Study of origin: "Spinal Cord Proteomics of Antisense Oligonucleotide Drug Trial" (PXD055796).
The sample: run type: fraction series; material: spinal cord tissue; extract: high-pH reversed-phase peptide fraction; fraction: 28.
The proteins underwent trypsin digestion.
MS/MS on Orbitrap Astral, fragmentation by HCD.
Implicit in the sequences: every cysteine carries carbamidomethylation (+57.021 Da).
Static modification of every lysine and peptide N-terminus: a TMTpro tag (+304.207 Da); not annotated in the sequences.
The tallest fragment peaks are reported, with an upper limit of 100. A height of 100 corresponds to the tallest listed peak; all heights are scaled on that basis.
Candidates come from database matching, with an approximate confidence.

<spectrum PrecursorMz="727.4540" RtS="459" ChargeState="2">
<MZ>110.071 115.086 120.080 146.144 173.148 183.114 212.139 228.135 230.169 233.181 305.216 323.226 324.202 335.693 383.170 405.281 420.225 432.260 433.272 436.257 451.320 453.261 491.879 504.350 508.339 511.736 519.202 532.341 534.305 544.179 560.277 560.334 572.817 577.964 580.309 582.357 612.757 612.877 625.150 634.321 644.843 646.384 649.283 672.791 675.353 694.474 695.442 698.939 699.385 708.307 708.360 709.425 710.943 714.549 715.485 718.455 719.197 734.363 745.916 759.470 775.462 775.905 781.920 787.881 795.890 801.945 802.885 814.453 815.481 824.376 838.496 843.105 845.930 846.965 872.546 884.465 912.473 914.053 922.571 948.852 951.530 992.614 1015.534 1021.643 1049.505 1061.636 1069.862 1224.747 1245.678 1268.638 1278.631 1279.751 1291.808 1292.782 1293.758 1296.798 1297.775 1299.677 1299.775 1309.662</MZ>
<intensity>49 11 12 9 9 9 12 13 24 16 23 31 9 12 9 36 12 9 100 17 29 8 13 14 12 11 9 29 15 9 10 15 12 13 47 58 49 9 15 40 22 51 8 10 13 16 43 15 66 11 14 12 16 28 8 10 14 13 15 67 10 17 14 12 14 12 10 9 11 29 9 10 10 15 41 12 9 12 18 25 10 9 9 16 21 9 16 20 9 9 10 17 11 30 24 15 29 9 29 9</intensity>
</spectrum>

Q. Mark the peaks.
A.
ion	m/z
whole tag	305.216
a(1)+	405.281
b(1)+	433.272
y(1)+	451.320
a(2)+	504.350
b(2)+	532.341
y(2)+	582.357
b(3)+	646.384
y(3)+	695.442
parent-H2O++	718.455
b(4)+	759.470
b(5)+	872.546
y(5)+	922.571
y(6)+	1021.643

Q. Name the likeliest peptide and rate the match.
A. QVNILMK (confidence 0.98)